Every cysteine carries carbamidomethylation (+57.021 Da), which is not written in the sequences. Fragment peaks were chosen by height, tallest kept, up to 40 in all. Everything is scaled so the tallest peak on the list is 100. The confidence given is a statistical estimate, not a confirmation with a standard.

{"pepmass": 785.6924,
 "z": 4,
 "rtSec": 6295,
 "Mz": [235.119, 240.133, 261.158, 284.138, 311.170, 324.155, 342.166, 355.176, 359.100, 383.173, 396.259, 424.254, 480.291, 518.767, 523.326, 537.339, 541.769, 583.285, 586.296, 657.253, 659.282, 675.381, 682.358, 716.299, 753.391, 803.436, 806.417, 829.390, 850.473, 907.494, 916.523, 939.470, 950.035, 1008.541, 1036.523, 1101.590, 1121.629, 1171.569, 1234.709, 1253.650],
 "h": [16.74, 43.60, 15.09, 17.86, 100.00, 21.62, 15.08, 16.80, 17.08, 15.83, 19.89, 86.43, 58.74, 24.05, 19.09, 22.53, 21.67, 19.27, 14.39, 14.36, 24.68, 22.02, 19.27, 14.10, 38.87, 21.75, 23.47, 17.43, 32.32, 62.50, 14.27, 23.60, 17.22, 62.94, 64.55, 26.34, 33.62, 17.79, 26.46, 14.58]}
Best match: LVPAAAIPPGMFEGLLSAAVLLTGPTATPHVK (low, 60%)
Neutral mass: 3138.740 Da
Annotation: 240.133 internal PAA; 311.170 internal PAAA; 383.173 internal PPGM; 424.254 internal PAAAI; 480.291 y4; 523.326 b6; 659.282 internal PPGMFE; 850.473 y8; 907.494 y9; 1008.541 y10; 1121.629 y11; 1234.709 y12

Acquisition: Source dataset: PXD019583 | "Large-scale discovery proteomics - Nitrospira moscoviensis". Taxonomy: Nitrospira moscoviensis. The proteins underwent trypsin digestion. The mass spectrometer used for acquisition was Q Exactive.